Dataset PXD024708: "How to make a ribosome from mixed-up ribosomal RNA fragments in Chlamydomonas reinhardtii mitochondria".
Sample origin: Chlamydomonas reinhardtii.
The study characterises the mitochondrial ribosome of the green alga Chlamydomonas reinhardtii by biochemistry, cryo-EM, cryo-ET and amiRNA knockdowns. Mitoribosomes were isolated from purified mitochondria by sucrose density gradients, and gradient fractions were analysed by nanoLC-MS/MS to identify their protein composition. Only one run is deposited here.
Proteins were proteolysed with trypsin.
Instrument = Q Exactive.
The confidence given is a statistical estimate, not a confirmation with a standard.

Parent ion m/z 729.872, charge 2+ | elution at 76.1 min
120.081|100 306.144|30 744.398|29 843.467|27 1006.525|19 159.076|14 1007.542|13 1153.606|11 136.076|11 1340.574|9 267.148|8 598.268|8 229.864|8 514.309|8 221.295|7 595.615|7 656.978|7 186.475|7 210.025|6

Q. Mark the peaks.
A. 120.081 [imm F], 136.076 [imm Y], 159.076 [b2], 306.144 [b3], 514.309 [y4], 598.268 [b5-H2O], 744.398 [y6], 843.467 [y7], 1006.525 [y8], 1153.606 [y9]

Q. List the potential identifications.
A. TGFFYVTEKNPR
Est. probability: 99%

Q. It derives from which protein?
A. Uncharacterized protein (CHLRE_16g653601v5, A8J9C3), residues 21 to 32.

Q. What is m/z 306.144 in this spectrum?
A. It is b3 at m/z 306.144: the first 3 residues (TGF), charge 1+.